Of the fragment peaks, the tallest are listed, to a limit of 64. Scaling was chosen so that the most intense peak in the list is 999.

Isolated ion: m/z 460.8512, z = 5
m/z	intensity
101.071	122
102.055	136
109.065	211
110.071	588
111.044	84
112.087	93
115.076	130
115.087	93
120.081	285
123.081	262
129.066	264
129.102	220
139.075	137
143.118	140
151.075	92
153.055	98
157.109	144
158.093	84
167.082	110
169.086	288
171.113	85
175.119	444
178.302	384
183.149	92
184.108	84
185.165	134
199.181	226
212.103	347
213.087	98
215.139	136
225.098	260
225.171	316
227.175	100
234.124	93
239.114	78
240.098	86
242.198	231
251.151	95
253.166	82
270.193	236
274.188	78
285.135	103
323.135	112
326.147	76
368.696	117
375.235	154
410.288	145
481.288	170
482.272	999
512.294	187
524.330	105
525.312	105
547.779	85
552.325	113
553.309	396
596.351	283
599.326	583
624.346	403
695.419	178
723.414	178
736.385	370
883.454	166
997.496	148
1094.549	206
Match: RIPN[Deamidated]AAVLLEQPNFHSHTVR
Estimated probability: 95%
Next best: none
Chemical formula: C102H162N32O29; Calculated mass: 2299.2185 Da; Error: +0.5 ppm; Backbone bonds with an ion: 14 of 19; Precursor neutral mass: 2299.220 Da
Labelled peaks:
101.071	122	immonium Q
102.055	136	immonium E
109.065	211	unknown
110.071	588	immonium H
111.044	84	unknown
112.087	93	immonium R-NH3
115.076	130	unknown
115.087	93	unknown
120.081	285	immonium F
123.081	262	unknown
129.066	264	unknown
129.102	220	unknown
139.075	137	unknown
143.118	140	internal AV-CO
151.075	92	unknown
153.055	98	unknown
157.109	144	y_1-H2O
158.093	84	y_1-NH3
167.082	110	unknown
169.086	288	unknown
171.113	85	internal AV
175.119	444	y_1
178.302	384	unknown
183.149	92	unknown
184.108	84	internal PN-CO
185.165	134	unknown
199.181	226	internal LL-CO
212.103	347	internal PN
213.087	98	internal PN[Deamidated]
215.139	136	unknown
225.098	260	internal HS
225.171	316	unknown
227.175	100	internal LL
234.124	93	unknown
239.114	78	internal HT
240.098	86	unknown
242.198	231	a_2
251.151	95	unknown
253.166	82	b_2-NH3
270.193	236	b_2
274.188	78	y_2
285.135	103	internal FH
323.135	112	unknown
326.147	76	internal SHT
368.696	117	y_6++
375.235	154	y_3
410.288	145	unknown
481.288	170	unknown
482.272	999	b_4
512.294	187	y_4
524.330	105	unknown
525.312	105	a_5
547.779	85	y_9++
552.325	113	unknown
553.309	396	b_5
596.351	283	a_6
599.326	583	y_5
624.346	403	b_6
695.419	178	a_7
723.414	178	b_7
736.385	370	y_6
883.454	166	y_7
997.496	148	y_8
1094.549	206	y_9

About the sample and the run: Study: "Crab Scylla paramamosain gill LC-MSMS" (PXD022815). This one is from Scylla paramamosain. Protease for the digest: trypsin. Acquired on Orbitrap Fusion Lumos with HCD.